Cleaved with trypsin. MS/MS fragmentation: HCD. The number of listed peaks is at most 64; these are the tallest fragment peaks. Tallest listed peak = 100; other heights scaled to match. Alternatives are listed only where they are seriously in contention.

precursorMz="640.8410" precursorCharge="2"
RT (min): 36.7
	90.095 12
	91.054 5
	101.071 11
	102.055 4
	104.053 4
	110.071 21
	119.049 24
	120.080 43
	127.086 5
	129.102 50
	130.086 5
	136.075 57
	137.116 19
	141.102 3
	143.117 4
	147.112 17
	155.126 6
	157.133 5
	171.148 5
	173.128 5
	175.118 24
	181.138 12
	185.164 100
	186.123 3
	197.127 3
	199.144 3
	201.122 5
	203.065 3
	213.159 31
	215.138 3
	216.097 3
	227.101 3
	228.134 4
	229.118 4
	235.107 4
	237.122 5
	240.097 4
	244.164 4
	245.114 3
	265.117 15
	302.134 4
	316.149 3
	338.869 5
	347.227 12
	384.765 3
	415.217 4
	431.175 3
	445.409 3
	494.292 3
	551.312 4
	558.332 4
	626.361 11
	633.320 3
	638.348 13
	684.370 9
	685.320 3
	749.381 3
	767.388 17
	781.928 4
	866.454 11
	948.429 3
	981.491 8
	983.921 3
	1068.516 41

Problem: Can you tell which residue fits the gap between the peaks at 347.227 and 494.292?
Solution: A residue mass of 147.068, that of phenylalanine (F), matches the observed gap of 147.065.

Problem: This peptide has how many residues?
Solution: Number of residues: 12.

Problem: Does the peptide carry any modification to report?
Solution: Modified: yes (deamidation on N4).

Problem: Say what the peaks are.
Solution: {"imm(E)": 102.055, "imm(F)": 120.080, "y_1-H2O": 129.102, "y_1-NH3": 130.086, "y_1": 147.112, "int LS-CO": 173.128, "a_2": 185.164, "int LS": 201.122, "int SN[Deamidated]": 203.065, "b_2": 213.159, "int VE": 229.118, "int FS": 235.107, "int SN[Deamidated]V": 302.134, "int LSN[Deamidated]": 316.149, "y_3": 347.227, "b_4": 415.217, "int SN[Deamidated]VE": 431.175, "y_4": 494.292, "y_5": 551.312, "y_6": 638.348, "y_7-H2O": 749.381, "y_7": 767.388, "y_8": 866.454, "y_9": 981.491, "y_10": 1068.516}

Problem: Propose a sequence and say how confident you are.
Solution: VLSN[Deamidated]VESGFSLK, probability 99%

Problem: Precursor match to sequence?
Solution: By calculation the m/z is 640.8403, which means an error of +1.1 ppm.

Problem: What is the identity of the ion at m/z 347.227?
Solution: m/z 347.227, ion y_3, the last 3 residues (SLK), charge 1+.

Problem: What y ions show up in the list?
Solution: y1, y3, y4, y5, y6, y7, y8, y9 and y10.